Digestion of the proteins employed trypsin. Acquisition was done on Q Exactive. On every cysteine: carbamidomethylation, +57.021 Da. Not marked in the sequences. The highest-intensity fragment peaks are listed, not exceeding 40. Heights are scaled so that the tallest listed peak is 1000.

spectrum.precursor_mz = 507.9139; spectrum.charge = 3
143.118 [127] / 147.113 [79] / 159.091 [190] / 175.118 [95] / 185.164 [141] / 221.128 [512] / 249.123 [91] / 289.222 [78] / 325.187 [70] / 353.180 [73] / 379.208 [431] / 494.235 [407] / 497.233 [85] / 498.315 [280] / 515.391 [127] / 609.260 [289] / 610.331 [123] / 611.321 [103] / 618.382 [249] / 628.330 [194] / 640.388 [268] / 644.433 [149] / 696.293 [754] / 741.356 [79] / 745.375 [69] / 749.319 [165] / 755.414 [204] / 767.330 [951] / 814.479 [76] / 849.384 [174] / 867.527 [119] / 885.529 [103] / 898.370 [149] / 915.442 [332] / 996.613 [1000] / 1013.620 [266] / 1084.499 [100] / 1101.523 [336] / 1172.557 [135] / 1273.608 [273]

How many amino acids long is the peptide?
A total of 12 residues.

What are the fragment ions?
y1 = 147.113, y5 = 640.388, y6 = 755.414, y7 = 915.442, y8 = 1101.523, y9 = 1172.557, y10 = 1273.608, b2 = 249.123, y8-NH3 = 1084.499, a2 = 221.128, immonium W = 159.091

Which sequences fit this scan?
TFTAWCN[Deamidated]SHLRK
Conf.: almost certain

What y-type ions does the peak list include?
y1, y5, y6, y7, y8, y9 and y10.

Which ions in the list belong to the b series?
b2.

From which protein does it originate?
Alpha-actinin-1 (ACTN1, P12814), residues 36 to 47; number of other genes with the same peptide: 3.

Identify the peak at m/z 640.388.
The annotation at m/z 640.388 is y5, which stands for the last 5 residues (SHLRK), charge 1+.